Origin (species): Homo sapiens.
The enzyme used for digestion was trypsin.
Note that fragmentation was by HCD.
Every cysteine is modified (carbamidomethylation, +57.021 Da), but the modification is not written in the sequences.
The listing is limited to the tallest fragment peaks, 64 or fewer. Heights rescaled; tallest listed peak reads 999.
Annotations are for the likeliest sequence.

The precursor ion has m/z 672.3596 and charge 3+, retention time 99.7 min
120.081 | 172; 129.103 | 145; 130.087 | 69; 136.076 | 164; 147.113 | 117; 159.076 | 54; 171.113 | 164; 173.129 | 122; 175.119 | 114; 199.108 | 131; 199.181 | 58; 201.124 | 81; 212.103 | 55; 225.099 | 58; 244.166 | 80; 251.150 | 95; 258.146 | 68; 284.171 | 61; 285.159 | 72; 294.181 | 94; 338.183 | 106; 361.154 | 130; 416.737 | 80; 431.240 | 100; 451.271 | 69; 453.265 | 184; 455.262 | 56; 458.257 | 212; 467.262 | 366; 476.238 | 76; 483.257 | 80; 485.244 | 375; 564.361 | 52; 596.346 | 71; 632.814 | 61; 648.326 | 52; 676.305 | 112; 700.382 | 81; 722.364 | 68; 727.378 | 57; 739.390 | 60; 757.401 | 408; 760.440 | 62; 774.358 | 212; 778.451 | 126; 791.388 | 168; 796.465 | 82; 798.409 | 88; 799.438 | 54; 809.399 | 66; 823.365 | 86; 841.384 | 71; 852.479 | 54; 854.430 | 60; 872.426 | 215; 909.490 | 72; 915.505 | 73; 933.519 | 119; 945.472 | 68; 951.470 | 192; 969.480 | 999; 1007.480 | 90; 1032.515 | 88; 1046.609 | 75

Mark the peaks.
y9	969.480
y7	757.401
y9++	485.244
b9++	467.262
y8	872.426
b9-H2O++	458.257
y9-H2O	951.470
imm(F)	120.081
a2	171.113
y1-H2O	129.103
b2	199.108
b8-H2O	778.451
LS-CO internal	173.129
b9	933.519
y1	147.113
LSH internal	338.183
y3	431.240
HL internal	251.150
y2	294.181
b8	796.465
y6	700.382
LS internal	201.124
b5	483.257
y9-H2O++	476.238
b10	1046.609
b9-H2O	915.505
a3	285.159
b6	596.346
ILSH internal	451.271
y1-NH3	130.087
y7-H2O	739.390
SH internal	225.099
a5	455.262
PN internal	212.103

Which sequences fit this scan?
TPNGLILSHLPN(+0.98)GPTAHFK, 98%

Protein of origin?
Ribosome production factor 1 (RPF1, Q9H9Y2), residues 204 to 222.

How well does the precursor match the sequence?
That is an error of -3.3 ppm, since the calculated m/z is 672.3618.

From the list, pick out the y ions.
y1, y2, y3, y6, y7, y8 and y9.